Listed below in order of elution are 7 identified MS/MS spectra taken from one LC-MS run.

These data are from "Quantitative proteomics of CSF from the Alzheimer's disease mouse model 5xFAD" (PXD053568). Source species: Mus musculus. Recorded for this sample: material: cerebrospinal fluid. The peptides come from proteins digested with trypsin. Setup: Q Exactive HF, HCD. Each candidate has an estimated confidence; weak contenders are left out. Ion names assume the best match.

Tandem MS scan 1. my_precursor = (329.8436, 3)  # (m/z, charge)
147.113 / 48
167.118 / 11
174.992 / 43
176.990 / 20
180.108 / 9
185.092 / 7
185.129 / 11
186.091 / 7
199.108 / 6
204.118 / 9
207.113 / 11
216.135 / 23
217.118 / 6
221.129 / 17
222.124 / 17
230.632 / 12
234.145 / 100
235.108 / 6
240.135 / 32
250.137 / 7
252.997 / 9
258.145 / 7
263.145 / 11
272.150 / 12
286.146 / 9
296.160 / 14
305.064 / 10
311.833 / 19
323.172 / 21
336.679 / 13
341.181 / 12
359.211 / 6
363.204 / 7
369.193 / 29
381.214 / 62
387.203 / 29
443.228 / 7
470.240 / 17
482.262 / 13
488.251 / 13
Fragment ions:
* 147.113 = y(1)
* 234.145 = y(2)
* 381.214 = y(3)
* 482.262 = y(4)
* 258.145 = b(2)
* 216.135 = y(2)-18
* 217.118 = y(2)-17
* 363.204 = y(3)-18
* 240.135 = b(2)-18
* 387.203 = b(3)-18
* 488.251 = b(4)-18
* 207.113 = int. FS-28
* 235.108 = int. FS
Plausible peptides:
  EKFTTFSK	99%

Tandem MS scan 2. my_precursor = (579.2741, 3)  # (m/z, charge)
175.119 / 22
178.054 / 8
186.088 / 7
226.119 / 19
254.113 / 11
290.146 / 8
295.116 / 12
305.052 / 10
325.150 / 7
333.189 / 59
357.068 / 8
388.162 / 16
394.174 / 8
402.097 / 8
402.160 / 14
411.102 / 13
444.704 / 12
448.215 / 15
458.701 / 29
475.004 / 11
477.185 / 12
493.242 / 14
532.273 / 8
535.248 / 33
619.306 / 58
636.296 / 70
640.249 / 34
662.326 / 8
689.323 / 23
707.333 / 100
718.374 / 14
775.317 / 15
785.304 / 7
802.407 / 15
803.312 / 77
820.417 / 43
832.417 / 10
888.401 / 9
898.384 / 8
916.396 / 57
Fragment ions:
* 175.119 = y(1)
* 333.189 = y(3)
* 448.215 = y(4)
* 535.248 = y(5)
* 636.296 = y(6)
* 707.333 = y(7)
* 820.417 = y(8)
* 477.185 = b(4)
* 640.249 = b(5)
* 803.312 = b(6)
* 402.160 = b(6)(2+)
* 916.396 = b(7)
* 458.701 = b(7)(2+)
* 689.323 = y(7)-18
* 802.407 = y(8)-18
* 785.304 = b(6)-18
* 898.384 = b(7)-18
* 775.317 = a(6)
* 888.401 = a(7)
Plausible peptides:
  SHHDYYIIATSDGTR	99%

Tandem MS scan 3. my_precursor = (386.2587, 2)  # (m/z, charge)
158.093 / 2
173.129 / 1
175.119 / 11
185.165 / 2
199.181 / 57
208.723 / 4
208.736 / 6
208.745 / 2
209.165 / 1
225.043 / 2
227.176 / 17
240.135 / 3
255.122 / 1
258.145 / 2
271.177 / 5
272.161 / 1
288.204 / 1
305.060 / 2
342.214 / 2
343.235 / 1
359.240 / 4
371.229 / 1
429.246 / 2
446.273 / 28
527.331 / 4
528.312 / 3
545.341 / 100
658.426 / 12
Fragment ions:
* 175.119 = y(1)
* 288.204 = y(2)
* 359.240 = y(3)
* 446.273 = y(4)
* 545.341 = y(5)
* 658.426 = y(6)
* 227.176 = b(2)
* 158.093 = y(1)-17
* 271.177 = y(2)-17
* 342.214 = y(3)-17
* 429.246 = y(4)-17
* 527.331 = y(5)-18
* 528.312 = y(5)-17
* 209.165 = b(2)-18
* 199.181 = a(2)
* 240.135 = int. VSA-18
* 258.145 = int. VSA
* 272.161 = int. SAL
* 371.229 = int. IVSA
Plausible peptides:
  LIVSALR	99%

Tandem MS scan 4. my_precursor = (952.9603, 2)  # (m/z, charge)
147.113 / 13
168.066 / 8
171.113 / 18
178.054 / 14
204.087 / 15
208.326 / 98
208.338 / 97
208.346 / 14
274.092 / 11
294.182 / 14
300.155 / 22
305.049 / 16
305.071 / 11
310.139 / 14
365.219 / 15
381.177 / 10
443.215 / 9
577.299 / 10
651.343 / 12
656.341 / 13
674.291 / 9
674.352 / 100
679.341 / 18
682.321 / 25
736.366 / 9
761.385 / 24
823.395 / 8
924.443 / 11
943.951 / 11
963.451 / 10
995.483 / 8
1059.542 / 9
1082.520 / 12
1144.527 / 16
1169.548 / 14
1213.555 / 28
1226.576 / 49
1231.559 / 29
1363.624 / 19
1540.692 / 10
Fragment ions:
* 147.113 = y(1)
* 294.182 = y(2)
* 365.219 = y(3)
* 577.299 = y(5)
* 674.352 = y(6)
* 761.385 = y(7)
* 924.443 = y(8)
* 995.483 = y(9)
* 1082.520 = y(10)
* 1169.548 = y(11)
* 1226.576 = y(12)
* 1363.624 = y(13)
* 682.321 = y(13)(2+)
* 171.113 = b(2)
* 300.155 = b(3)
* 679.341 = b(6)
* 736.366 = b(7)
* 823.395 = b(8)
* 1144.527 = b(11)
* 1231.559 = b(12)
* 1540.692 = b(15)
* 656.341 = y(6)-18
* 963.451 = b(10)-18
* 1213.555 = b(12)-18
* 651.343 = a(6)
* 943.951 = p-18(2+)
* 310.139 = int. PPD
* 381.177 = int. PPDA
* 443.215 = int. AELE
Plausible peptides:
  VAELEHGSSAYSPPDAFK	99%

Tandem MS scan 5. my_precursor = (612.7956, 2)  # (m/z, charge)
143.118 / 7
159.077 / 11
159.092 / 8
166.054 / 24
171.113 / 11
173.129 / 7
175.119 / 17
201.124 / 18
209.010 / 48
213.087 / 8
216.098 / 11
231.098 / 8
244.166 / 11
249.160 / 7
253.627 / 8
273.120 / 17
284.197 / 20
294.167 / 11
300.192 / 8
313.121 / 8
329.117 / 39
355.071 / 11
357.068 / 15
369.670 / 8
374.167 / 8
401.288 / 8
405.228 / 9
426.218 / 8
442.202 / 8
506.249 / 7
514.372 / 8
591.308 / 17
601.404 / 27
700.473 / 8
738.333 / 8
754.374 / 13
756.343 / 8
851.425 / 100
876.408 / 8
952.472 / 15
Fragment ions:
* 175.119 = y(1)
* 405.228 = y(3)
* 591.308 = y(4)
* 754.374 = y(5)
* 851.425 = y(6)
* 426.218 = y(6)(2+)
* 952.472 = y(7)
* 159.077 = b(2)
* 273.120 = b(3)
* 374.167 = b(4)
* 159.092 = imm. W
Plausible peptides:
  TGNTPYWMVR	99%

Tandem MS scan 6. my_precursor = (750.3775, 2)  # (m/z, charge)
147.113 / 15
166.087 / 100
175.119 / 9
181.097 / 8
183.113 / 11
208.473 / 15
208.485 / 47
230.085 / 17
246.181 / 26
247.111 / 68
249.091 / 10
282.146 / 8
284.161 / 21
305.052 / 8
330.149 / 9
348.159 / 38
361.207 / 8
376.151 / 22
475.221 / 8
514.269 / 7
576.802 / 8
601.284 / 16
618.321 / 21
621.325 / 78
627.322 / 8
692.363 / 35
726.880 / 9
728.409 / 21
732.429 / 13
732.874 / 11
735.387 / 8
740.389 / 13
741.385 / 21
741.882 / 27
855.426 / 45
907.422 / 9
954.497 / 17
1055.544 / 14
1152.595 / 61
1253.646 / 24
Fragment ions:
* 147.113 = y(1)
* 246.181 = y(2)
* 361.207 = y(3)
* 621.325 = y(5)
* 692.363 = y(6)
* 855.426 = y(7)
* 954.497 = y(8)
* 1055.544 = y(9)
* 1152.595 = y(10)
* 576.802 = y(10)(2+)
* 1253.646 = y(11)
* 627.322 = y(11)(2+)
* 247.111 = b(2)
* 348.159 = b(3)
* 618.321 = y(11)-18(2+)
* 183.113 = b(2)-64
* 284.161 = b(3)-64
* 330.149 = b(3)-18
* 249.091 = int. M(+15.99)T
* 376.151 = int. PYD
* 475.221 = int. PYDV
Plausible peptides:
  VM(+15.99)TPTVYAPYDVK	99%

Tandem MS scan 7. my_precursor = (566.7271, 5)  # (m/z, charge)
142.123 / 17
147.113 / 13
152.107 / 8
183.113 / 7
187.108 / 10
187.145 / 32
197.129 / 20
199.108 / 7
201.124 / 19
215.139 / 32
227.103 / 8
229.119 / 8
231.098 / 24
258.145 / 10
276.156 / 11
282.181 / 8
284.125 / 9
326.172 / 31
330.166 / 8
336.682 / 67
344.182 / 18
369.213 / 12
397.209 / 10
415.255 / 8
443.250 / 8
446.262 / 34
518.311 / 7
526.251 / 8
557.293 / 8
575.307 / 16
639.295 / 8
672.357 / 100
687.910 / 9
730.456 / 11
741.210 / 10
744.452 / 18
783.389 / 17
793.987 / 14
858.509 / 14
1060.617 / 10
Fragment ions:
* 147.113 = y(1)
* 276.156 = y(2)
* 446.262 = y(4)
* 575.307 = y(5)
* 672.357 = y(6)
* 336.682 = y(6)(2+)
* 215.139 = b(2)
* 344.182 = b(3)
* 443.250 = b(4)
* 258.145 = y(2)-18
* 557.293 = y(5)-18
* 783.389 = y(7)-18
* 197.129 = b(2)-18
* 326.172 = b(3)-18
* 187.145 = a(2)
* 415.255 = a(4)
* 183.113 = int. TV-18
* 187.108 = int. SV
* 199.108 = int. EP-28
* 201.124 = int. TV
* 227.103 = int. EP
* 229.119 = int. EV
* 231.098 = int. TE
* 282.181 = int. PAL
* 284.125 = int. PEG
* 330.166 = int. TEV
* 397.209 = int. EVPA
* 518.311 = int. PALVH
* 526.251 = int. PEGIE
Plausible peptides:
  LTEVPALVHKDTVVKSVIVEPEGIEK	90%